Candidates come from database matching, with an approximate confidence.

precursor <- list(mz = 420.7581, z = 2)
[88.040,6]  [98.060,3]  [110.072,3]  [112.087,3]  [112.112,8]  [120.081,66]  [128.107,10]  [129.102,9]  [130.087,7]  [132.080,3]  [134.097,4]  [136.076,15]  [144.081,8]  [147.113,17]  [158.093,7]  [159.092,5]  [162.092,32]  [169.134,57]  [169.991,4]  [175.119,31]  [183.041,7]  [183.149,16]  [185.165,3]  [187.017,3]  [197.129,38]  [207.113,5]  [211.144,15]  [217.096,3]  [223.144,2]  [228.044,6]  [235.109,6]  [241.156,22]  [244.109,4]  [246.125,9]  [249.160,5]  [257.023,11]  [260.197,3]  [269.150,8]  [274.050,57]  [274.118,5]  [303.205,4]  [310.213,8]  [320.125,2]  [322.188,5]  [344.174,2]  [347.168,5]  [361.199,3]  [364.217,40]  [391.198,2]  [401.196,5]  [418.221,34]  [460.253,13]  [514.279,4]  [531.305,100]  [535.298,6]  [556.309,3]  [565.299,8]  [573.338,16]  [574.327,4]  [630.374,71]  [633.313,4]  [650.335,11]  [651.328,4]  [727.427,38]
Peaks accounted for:
175.119: y_1
361.199: y_2
418.221: y_3
531.305: y_4
630.374: y_5
727.427: y_6
364.217: y_6(2+)
211.144: b_2
310.213: b_3
158.093: y_1-NH3
344.174: y_2-NH3
401.196: y_3-NH3
514.279: y_4-NH3
183.149: a_2
169.134: int PV-CO
197.129: int PV
244.109: int GW
112.087: immonium R-NH3
159.092: immonium W
Rank 1: LPVIGWR
Match confidence: 0.99
Also possible: none close
Mods: none; Molecular formula: C41H65N11O8; Monoisotopic mass: 839.5018 Da; Precursor error: -0.1 ppm; Share of listed intensity explained: 52%; Backbone bonds with an ion: 6 of 6; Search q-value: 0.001; Stretches of unproven order: none

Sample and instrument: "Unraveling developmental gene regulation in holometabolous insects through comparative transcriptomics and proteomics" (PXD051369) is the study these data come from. The sample was prepared from Bombyx mori. Sample conditions: material: whole animal; time: pupa, day 3 post-pupation; stage: pupa. The digestion used trypsin. MS instrument: Orbitrap Exploris 480 | fragmentation: HCD.